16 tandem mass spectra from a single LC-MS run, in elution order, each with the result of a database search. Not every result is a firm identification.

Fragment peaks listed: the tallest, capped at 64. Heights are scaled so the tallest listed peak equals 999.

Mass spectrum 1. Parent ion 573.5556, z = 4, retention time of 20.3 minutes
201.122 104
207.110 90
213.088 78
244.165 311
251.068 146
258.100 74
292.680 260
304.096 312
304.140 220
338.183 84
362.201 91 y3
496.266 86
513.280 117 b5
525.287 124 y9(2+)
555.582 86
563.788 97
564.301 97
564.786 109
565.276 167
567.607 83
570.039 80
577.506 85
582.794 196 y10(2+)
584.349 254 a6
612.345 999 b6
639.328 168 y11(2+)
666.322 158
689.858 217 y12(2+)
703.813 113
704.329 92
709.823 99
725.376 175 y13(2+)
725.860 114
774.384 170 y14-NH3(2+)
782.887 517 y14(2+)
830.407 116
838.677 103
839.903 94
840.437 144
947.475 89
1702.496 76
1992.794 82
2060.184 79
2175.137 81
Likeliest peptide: AIRDGVIDATIDHEKGHVQSK with an M+2 precursor [probable, 90%]
Calculated mass: 2288.1873 Da | Backbone bonds with an ion: 9 of 20 | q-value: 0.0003 | Order not fixed by the main ion series: A1-G5, H13-V18, Q19-K21

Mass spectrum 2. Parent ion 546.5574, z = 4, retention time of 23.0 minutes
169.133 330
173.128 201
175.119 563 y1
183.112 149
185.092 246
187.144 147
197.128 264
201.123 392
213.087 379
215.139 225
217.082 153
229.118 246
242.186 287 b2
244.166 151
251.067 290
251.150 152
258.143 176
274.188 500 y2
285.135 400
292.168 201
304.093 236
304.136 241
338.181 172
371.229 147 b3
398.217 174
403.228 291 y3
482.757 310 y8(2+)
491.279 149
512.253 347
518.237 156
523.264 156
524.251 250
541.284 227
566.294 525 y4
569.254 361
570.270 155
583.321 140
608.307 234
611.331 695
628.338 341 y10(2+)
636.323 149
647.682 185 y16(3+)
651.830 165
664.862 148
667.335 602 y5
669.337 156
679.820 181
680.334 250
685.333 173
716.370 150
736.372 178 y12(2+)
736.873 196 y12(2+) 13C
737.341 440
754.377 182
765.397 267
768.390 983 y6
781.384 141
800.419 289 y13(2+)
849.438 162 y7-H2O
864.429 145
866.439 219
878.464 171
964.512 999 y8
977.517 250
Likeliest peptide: LKEVLKSEYKPVTTYEVR with an M+1 precursor [secure, 99%]
Calculated mass: 2181.2045 Da | Backbone bonds with an ion: 12 of 17 | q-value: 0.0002 | Order not fixed by the main ion series: L1-K2, V4-L5, S7-E8, Y9-K10, P11-V12

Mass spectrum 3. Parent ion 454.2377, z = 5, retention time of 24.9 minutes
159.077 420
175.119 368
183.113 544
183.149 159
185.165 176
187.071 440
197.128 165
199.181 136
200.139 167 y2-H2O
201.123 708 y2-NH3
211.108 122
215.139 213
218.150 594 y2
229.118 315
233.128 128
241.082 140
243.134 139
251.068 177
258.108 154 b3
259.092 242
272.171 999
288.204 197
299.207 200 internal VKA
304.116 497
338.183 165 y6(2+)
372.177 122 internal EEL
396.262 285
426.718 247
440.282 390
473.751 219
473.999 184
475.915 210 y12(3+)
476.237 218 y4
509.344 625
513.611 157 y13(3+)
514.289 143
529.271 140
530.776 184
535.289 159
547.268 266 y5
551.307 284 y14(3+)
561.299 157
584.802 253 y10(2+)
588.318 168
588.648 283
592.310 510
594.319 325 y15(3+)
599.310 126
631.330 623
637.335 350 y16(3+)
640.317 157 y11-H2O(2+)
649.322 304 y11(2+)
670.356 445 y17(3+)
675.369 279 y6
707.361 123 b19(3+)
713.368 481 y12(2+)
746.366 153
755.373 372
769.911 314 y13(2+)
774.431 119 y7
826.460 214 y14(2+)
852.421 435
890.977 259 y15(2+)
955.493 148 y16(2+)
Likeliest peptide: AGEVEELIKEHEQVKAEEAK with an M+1 precursor [secure, 99%]
Calculated mass: 2265.1489 Da | Backbone bonds with an ion: 14 of 19 | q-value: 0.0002 | Order not fixed by the main ion series: A1-E3, H11-Q13

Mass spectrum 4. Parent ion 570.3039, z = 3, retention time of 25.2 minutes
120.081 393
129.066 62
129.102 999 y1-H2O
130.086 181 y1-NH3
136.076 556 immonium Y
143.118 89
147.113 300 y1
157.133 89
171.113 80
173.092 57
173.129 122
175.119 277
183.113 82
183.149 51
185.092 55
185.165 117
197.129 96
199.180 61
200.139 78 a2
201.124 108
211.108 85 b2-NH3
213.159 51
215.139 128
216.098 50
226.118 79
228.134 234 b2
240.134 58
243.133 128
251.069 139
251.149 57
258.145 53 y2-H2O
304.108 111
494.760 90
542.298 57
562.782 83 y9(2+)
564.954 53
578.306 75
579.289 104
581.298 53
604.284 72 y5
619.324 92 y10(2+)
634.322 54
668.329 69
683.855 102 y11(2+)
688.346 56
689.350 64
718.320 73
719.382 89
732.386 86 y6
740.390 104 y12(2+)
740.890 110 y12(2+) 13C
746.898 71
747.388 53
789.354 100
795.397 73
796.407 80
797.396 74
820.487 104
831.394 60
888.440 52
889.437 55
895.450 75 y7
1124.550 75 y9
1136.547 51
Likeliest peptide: VQLELTQYKQEAEK with an M+2 precursor [secure, 99%]
Calculated mass: 1705.8887 Da | Backbone bonds with an ion: 8 of 13 | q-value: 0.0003 | Order not fixed by the main ion series: V1-Q2, T6-Q7, Q10-E13

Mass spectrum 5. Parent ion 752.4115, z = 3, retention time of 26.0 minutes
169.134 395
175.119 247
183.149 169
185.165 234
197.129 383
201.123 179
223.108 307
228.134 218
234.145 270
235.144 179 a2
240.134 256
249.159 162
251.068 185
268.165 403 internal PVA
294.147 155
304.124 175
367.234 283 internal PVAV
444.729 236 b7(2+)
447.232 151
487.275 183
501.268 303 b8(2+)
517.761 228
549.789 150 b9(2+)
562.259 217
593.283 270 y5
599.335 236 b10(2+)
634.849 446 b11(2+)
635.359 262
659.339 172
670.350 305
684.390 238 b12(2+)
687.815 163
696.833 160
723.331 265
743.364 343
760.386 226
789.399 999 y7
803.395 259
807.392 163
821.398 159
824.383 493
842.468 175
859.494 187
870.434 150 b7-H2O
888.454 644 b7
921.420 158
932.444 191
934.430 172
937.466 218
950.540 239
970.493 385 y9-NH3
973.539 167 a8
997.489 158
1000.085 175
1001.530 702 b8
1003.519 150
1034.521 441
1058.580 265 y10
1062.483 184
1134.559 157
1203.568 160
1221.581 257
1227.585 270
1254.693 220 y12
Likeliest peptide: YVLHHTHIPVAVVPVKEEST [probable, 90%]
Calculated mass: 2254.2110 Da | Precursor error: +0.7 ppm | Backbone bonds with an ion: 8 of 19 | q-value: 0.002 | Order not fixed by the main ion series: Y1-H7, P14-V15, K16-T20

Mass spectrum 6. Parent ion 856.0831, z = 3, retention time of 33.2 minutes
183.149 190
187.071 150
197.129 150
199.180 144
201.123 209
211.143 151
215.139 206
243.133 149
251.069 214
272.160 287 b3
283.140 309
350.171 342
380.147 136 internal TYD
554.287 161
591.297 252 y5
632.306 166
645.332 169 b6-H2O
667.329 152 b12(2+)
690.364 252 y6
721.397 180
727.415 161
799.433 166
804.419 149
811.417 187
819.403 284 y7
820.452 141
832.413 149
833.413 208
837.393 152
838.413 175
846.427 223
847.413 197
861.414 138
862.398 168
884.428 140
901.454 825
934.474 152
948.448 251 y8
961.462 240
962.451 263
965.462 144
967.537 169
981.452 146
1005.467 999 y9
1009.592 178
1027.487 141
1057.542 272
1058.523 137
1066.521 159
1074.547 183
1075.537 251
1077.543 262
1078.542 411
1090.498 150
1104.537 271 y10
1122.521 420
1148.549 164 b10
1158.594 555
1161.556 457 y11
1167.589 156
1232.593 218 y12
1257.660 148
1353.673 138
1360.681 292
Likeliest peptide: VATYDLKPEMNAAGVGEEVC(+57.02)NAVK with an M+1 precursor [probable, 85%]
Calculated mass: 2564.2251 Da | Backbone bonds with an ion: 10 of 23 | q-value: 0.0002 | Order not fixed by the main ion series: V1-T3, Y4-M10, N11-A12, C20-K24

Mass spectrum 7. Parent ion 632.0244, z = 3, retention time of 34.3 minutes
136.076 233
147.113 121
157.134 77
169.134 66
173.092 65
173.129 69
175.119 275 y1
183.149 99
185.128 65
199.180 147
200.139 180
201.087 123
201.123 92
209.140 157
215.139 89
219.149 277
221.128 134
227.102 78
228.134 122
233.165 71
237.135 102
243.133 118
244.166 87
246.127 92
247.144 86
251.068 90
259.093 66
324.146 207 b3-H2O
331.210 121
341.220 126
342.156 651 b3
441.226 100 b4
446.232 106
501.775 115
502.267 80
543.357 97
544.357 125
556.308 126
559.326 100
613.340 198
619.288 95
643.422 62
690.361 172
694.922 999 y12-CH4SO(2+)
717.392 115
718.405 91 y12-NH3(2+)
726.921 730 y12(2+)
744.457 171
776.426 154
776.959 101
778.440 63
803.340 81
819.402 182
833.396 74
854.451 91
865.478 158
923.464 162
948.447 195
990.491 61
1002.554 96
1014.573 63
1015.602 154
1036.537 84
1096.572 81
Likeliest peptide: GFHVPELVNRPM(+15.99)LVLR with an M+1 precursor [probable, 85%]
Calculated mass: 1892.0455 Da | Backbone bonds with an ion: 3 of 15 | Order not fixed by the main ion series: G1-H3, P5-L15

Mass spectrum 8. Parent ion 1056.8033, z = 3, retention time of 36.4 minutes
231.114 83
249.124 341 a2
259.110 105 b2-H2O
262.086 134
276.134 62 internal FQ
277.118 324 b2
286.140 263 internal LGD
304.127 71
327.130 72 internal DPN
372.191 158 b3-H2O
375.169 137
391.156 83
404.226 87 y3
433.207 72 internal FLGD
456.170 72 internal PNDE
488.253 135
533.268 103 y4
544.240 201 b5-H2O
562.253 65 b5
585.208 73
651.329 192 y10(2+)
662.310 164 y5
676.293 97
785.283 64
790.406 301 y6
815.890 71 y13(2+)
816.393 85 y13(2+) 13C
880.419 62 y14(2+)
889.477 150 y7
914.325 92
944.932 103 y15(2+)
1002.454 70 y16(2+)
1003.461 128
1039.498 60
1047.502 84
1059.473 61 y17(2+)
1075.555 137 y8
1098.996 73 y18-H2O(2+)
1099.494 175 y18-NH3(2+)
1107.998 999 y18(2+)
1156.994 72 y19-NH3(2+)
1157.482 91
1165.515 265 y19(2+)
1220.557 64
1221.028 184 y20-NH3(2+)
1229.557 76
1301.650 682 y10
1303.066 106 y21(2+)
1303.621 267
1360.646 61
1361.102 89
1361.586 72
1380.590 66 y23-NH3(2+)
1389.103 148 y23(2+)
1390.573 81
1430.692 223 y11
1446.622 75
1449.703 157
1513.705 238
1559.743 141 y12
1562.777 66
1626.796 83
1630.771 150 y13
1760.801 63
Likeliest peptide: EFLGDFQDPNDEEAEEPEWVKEETQR with an M+2 precursor [secure, 99%]
Calculated mass: 3165.3687 Da | Backbone bonds with an ion: 19 of 25 | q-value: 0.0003 | Order not fixed by the main ion series: E1-F2, G4-D5, F6-Q7, P17-E18, T24-R26

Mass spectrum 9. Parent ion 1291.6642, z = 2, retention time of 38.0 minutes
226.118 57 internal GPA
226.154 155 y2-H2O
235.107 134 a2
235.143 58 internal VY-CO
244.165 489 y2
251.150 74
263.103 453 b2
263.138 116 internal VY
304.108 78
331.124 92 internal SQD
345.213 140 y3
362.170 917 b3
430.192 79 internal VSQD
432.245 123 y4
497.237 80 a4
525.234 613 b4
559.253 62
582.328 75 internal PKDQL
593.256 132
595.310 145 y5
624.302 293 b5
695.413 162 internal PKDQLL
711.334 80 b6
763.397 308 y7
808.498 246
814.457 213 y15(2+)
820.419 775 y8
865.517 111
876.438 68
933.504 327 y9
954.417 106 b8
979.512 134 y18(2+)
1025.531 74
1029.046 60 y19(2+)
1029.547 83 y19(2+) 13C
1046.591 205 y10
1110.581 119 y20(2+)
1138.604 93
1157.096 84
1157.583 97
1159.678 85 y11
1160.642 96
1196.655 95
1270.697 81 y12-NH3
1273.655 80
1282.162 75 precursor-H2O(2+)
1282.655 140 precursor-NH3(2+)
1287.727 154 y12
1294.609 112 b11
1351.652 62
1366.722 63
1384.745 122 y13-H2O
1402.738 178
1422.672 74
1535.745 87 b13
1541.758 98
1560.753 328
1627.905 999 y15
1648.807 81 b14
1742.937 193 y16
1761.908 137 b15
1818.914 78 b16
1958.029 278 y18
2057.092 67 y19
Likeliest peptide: DFVYVSQDPKDQLLLGPAYSTPK with an M+1 precursor [secure, 99%]
Calculated mass: 2580.3112 Da | Backbone bonds with an ion: 17 of 22 | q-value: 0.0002 | Order not fixed by the main ion series: D1-F2, P9-D11, P17-A18, P22-K23

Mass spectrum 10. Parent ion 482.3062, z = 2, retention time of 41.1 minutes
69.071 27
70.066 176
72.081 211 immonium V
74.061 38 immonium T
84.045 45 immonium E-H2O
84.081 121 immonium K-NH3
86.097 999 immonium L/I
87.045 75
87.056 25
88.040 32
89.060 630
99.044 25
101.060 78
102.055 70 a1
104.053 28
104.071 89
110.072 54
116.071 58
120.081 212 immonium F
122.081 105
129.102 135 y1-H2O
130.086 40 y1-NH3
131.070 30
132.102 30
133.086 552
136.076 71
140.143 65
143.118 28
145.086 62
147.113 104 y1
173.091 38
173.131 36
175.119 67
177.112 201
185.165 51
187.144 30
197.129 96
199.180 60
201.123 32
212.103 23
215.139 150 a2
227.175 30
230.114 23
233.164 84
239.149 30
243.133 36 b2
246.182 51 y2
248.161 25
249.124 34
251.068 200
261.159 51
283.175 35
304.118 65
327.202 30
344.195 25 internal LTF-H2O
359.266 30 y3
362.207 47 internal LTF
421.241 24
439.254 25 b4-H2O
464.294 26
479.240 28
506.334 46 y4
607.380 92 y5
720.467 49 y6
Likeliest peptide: ELLTFLVK with an M+1 precursor [probable, 85%]
Calculated mass: 961.5848 Da | Backbone bonds with an ion: 6 of 7 | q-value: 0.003 | Order not fixed by the main ion series: E1-L2

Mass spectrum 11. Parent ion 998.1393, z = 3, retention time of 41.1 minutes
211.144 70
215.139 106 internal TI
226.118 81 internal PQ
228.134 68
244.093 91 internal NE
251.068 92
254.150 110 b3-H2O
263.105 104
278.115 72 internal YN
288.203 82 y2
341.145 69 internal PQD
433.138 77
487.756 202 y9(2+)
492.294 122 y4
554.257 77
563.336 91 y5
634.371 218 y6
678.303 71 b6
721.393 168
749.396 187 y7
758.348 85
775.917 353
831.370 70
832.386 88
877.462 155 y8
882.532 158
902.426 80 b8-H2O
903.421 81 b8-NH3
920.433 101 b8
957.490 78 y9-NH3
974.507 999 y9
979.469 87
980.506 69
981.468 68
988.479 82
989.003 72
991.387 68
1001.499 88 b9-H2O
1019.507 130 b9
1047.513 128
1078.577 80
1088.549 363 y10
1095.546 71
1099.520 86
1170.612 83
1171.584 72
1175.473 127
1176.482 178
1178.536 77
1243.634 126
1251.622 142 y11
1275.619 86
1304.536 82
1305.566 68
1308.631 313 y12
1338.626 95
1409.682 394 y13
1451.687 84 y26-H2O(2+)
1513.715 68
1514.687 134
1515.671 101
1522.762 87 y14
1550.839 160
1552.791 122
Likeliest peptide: ASLYNEELVSM(+15.99)DTITGYNPQDAAGFIR with an M+1 precursor [secure, 99%]
Calculated mass: 2990.3968 Da | Backbone bonds with an ion: 15 of 26 | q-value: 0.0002 | Order not fixed by the main ion series: A1-E6, E7-L8, S10-T13, G24-F25, I26-R27

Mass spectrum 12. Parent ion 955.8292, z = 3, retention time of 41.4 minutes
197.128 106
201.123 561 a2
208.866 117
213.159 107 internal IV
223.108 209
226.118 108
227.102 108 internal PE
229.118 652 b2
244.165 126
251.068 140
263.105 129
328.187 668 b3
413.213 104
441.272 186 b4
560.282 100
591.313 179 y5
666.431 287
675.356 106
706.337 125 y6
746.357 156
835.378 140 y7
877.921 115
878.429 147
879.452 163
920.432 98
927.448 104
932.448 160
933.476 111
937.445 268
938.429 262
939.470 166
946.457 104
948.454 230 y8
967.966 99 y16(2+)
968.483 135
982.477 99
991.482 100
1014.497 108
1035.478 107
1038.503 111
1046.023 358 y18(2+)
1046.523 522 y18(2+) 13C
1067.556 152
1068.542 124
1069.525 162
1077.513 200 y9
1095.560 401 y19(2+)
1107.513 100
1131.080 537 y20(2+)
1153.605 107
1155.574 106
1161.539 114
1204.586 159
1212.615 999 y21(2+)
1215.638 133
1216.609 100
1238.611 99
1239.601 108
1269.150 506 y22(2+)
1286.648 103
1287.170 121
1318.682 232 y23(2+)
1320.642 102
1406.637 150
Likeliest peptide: DIVIYAVGVRPYSPEKELEDLTSDR with an M+1 precursor [secure, 99%]
Calculated mass: 2863.4604 Da | Backbone bonds with an ion: 12 of 24 | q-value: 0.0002 | Order not fixed by the main ion series: D1-I2, G8-V9, R10-K16, L21-R25

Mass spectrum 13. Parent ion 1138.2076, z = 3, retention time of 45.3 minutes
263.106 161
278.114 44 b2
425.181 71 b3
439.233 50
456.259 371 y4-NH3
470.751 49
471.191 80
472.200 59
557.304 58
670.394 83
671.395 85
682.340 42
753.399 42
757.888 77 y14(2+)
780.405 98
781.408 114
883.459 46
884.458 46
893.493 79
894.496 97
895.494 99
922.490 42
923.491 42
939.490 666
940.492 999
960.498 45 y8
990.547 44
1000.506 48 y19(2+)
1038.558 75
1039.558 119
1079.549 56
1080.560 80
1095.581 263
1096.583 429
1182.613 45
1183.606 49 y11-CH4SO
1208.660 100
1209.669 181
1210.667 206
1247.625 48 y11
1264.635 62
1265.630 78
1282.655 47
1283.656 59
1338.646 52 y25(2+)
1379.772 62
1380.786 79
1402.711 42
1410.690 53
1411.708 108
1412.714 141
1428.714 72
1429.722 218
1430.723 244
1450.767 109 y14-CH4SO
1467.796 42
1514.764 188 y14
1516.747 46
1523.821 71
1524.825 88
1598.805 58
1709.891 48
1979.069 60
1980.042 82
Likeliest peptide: NYFAQIEQSAFNPASMVPGIEASPDKM(+15.99)LQGR [uncertain, 40%]

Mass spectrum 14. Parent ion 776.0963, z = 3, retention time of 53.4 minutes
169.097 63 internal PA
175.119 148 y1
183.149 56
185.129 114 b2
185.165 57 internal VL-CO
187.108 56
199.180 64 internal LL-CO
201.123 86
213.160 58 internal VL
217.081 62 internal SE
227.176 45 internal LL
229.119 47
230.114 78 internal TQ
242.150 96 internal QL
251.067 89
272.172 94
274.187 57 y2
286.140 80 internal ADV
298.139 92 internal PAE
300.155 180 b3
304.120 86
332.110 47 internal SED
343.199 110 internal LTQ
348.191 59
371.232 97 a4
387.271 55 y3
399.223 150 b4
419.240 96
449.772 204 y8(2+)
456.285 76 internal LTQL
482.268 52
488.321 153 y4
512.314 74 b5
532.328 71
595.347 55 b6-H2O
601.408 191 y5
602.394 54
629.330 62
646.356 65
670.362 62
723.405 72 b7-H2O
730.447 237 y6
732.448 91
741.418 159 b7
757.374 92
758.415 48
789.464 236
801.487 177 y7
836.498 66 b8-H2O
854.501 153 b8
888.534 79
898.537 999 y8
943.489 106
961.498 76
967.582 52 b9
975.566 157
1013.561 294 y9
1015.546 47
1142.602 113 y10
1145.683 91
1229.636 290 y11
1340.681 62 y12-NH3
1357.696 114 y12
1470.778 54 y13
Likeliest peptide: IADVLTQLLQSEDPAEITIVR with an M+2 precursor [uncertain, 50%]; alternatively IADVLTQLLQSEDPAELTIVR with an M+2 precursor [uncertain, 50%]

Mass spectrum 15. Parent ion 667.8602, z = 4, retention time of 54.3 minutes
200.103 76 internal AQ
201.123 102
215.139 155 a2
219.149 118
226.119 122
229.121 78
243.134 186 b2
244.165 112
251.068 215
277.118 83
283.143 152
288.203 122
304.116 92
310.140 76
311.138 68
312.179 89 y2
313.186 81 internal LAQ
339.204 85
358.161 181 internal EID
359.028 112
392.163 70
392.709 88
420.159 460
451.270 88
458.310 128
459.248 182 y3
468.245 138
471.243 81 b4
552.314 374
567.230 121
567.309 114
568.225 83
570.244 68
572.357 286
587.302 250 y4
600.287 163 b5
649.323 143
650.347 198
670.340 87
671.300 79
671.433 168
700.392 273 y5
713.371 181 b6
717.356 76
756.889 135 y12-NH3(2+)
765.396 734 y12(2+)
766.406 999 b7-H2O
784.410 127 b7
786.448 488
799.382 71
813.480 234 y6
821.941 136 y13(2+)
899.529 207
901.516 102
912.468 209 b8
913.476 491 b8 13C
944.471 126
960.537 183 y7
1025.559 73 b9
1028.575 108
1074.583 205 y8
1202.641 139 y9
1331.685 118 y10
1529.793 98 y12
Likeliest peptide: LEIDELAQILPTEQNFLLQFHR with an M+1 precursor [secure, 99%]
Calculated mass: 2666.4068 Da | Backbone bonds with an ion: 17 of 21 | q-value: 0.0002 | Order not fixed by the main ion series: L1-E2, I3-D4, P11-T12, H21-R22

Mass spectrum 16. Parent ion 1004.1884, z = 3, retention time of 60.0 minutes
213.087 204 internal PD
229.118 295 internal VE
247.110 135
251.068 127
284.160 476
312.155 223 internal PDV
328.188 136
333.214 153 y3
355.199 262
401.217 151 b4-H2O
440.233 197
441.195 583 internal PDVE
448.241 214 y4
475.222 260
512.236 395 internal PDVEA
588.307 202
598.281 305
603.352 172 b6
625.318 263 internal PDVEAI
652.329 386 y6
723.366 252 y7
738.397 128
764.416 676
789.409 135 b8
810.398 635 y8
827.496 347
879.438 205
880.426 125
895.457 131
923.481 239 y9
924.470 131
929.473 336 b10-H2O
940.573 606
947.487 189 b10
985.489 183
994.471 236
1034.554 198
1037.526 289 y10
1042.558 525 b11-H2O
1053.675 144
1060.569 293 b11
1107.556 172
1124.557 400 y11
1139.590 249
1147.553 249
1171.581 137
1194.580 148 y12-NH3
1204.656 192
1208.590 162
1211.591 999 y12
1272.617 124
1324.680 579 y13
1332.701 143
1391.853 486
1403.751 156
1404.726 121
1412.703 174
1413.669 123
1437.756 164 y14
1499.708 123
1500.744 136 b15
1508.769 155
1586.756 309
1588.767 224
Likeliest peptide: FLSALAADGTIPDVEAIISSNLSAGFDSVK with an M+2 precursor [secure, 99%]
Calculated mass: 3007.5390 Da | Backbone bonds with an ion: 16 of 29 | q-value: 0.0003 | Order not fixed by the main ion series: F1-A6, A7-D8, G9-T10, P12-E15, G25-F26, S28-K30

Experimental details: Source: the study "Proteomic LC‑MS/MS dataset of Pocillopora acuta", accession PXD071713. Source organism: Pocillopora acuta. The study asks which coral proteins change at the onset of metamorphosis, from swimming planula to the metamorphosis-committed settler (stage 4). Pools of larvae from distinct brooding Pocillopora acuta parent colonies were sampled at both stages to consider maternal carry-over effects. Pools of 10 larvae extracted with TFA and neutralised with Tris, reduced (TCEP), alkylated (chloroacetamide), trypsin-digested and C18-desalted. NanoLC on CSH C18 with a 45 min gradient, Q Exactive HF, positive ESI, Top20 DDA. Conditions of this sample: material: whole larvae (pool of 10); time: planula larva. The protease used was trypsin. Mass spectrometer: Q Exactive HF. Fragmentation method: HCD.